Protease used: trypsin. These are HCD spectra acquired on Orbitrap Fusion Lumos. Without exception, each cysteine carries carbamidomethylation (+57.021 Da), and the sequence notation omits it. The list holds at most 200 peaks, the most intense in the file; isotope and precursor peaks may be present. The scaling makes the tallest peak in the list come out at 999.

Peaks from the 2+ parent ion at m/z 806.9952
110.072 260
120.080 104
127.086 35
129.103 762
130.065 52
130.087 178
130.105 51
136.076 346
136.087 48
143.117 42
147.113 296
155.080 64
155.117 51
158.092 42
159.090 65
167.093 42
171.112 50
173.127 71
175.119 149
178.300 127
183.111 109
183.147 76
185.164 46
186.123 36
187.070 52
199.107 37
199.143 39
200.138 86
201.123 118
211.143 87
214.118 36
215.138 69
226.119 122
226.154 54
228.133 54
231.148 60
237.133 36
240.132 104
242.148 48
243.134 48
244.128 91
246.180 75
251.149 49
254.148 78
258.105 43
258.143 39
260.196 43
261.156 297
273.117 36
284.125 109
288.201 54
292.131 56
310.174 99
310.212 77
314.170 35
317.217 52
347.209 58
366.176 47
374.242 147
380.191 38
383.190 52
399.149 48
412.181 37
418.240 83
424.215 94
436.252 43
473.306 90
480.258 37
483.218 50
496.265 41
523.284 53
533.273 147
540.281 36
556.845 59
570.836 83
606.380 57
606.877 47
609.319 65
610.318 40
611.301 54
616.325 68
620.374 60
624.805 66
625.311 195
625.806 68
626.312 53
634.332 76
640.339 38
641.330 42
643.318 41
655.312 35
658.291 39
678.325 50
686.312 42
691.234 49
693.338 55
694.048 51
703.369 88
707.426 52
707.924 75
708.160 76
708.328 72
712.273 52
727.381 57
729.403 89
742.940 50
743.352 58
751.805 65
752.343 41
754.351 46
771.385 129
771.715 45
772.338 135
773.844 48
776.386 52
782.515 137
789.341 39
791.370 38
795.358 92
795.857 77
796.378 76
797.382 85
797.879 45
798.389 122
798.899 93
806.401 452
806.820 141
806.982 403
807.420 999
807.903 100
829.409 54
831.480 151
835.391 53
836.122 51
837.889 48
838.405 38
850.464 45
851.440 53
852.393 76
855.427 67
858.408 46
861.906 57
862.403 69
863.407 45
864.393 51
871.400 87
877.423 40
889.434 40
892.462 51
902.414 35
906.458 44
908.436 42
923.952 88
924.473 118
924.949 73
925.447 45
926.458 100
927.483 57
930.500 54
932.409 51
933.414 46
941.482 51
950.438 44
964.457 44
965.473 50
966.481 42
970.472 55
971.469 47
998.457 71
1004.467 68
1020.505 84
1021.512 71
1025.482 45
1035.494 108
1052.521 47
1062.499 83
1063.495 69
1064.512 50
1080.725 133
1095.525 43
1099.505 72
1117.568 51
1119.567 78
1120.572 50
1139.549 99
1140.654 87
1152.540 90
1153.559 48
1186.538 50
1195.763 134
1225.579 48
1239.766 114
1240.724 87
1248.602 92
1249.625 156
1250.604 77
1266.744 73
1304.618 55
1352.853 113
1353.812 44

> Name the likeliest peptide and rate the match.
KAFAN(deam)GLKPIVVINK, 99%

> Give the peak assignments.
ion	m/z
immonium F	120.080
y1-H2O	129.103
y1-NH3	130.087
y1-H2O M+1	130.105
y1	147.113
b2-NH3	183.111
b2	200.138
y2-NH3	244.128
y2	261.156
int(PIV)	310.212
b3	347.209
y3	374.242
b4	418.240
y4	473.306
b5	533.273
b11 2+	570.836
b12 2+	620.374
b7	703.369
y13 2+	707.426
y13 2+ M+1	707.924
y14 2+	742.940
y7	782.515
b8	831.480
y10	1080.725
y11	1195.763
b12	1239.766
b13	1352.853

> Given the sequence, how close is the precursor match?
The computed m/z is 806.9929; the error is therefore +2.9 ppm.

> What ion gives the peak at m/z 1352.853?
mz=1352.853; ion=b13; description=the first 13 residues (KAFANGLKPIVVI), charge 1+